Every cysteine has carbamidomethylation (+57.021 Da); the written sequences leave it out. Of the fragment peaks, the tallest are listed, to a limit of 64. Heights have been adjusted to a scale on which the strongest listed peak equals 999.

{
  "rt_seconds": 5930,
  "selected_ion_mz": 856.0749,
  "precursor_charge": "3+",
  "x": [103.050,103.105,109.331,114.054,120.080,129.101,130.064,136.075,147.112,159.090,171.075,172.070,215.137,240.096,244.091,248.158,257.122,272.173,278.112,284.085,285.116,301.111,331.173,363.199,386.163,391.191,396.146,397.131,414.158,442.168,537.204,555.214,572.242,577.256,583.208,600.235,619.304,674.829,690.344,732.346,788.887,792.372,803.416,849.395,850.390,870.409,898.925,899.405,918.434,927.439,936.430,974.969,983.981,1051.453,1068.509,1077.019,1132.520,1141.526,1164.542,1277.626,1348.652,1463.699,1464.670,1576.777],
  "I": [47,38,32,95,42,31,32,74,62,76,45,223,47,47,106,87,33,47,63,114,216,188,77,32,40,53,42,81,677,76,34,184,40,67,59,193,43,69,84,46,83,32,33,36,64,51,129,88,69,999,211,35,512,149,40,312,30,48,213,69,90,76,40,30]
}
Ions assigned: 114.05 [b(1)]; 129.10 [y(1)-H2O]; 136.08 [imm. Y]; 147.11 [y(1)]; 159.09 [imm. W]; 171.08 [b(2)]; 172.07 [int. GN]; 244.09 [int. NE]; 248.16 [y(2)]; 257.12 [a(3)]; 278.11 [int. GGY]; 285.12 [b(3)]; 301.11 [int. GNE]; 386.16 [a(4)]; 391.19 [int. IGGY]; 396.15 [b(4)-H2O]; 397.13 [b(4)-NH3]; 414.16 [b(4)]; 572.24 [a(5)]; 583.21 [b(5)-NH3]; 600.24 [b(5)]; 674.83 [y(13)^2+]; 732.35 [y(14)^2+]; 788.89 [y(15)^2+]; 792.37 [y(7)]; 849.40 [y(8)]; 850.39 [parent-NH3^3+]; 870.41 [y(16)^2+]; 898.93 [y(17)^2+]; 927.44 [y(18)^2+]; 936.43 [y(9)]; 974.97 [y(19)-H2O^2+]; 983.98 [y(19)^2+]; 1051.45 [y(10)]; 1068.51 [y(20)-NH3^2+]; 1077.02 [y(20)^2+]; 1164.54 [y(11)]; 1277.63 [y(12)]; 1348.65 [y(13)]; 1576.78 [y(15)]
Peptide call: [Acetyl]-AGNEWIGGYLDAILDSGSGRDETK [0.99]
Mods: acetylation on the N-terminus
Elemental formula: C110H168N30O41
Error: +1.8 ppm
Share of listed intensity explained: 80%
Bond coverage: 19 of 23
Neutral mass: 2565.203 Da
Order not fixed by the main ion series: S18-E22

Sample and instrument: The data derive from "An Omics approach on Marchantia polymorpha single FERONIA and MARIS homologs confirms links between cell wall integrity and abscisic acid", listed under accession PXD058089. Sample origin: Marchantia polymorpha. The digest was prepared with trypsin. Note that the data were acquired on Q Exactive Plus with HCD fragmentation.